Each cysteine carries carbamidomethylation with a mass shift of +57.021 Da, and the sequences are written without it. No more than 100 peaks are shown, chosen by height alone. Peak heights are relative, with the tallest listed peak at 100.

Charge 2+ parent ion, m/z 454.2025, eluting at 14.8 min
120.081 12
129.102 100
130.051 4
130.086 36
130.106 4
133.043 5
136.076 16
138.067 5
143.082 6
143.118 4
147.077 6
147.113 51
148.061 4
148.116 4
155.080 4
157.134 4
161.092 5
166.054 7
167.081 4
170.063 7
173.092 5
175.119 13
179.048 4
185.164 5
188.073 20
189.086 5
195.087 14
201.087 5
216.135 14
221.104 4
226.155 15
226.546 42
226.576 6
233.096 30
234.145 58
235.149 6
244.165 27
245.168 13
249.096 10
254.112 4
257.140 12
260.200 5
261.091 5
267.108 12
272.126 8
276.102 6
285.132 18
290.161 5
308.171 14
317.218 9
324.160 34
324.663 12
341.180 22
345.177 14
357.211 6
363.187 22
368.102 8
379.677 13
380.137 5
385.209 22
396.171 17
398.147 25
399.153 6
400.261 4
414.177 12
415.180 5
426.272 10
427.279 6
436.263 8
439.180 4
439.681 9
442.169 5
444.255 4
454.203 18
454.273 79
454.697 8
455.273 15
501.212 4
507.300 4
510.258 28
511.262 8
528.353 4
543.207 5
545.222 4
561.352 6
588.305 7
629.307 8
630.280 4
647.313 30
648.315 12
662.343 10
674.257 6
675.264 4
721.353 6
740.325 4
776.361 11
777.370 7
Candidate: MEHFESK [0.99]
Mods: none | Calculated monoisotopic mass: 906.3906 Da | Error: -0.1 ppm | Protein match: D-Lysine 5,6-aminomutase alpha subunit (Ferpe_0545, H9UAZ0) | Residues: 1-7 | Neutral mass: 906.390 Da
Peak assignments:
* 120.081 = Imm-F
* 129.102 = y1-18
* 130.086 = y1-17
* 130.106 = y1-18 13C
* 147.113 = y1
* 148.116 = y1 13C
* 216.135 = y2-18
* 233.096 = a2
* 234.145 = y2
* 235.149 = y2 13C
* 261.091 = b2
* 324.160 = y5^2
* 324.663 = y5^2 13C
* 345.177 = y3-18
* 363.187 = y3
* 379.677 = y6-18^2
* 380.137 = b3-18
* 398.147 = b3
* 399.153 = b3 13C
* 414.177 = internal EHF
* 415.180 = internal EHF 13C
* 454.203 = prec^2
* 501.212 = internal HFES
* 510.258 = y4
* 511.262 = y4 13C
* 545.222 = b4
* 629.307 = y5-18
* 630.280 = y5-17
* 647.313 = y5
* 648.315 = y5 13C
* 674.257 = b5
* 675.264 = b5 13C
* 776.361 = y6
* 777.370 = y6 13C

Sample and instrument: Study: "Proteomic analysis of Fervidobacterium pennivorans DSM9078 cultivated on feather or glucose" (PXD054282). Origin (species): Fervidobacterium pennivorans DSM 9078. Experimental condition: strain: DSM 9078; genome: CP003260. Digestion enzyme: trypsin. Data were collected on Orbitrap Exploris 480.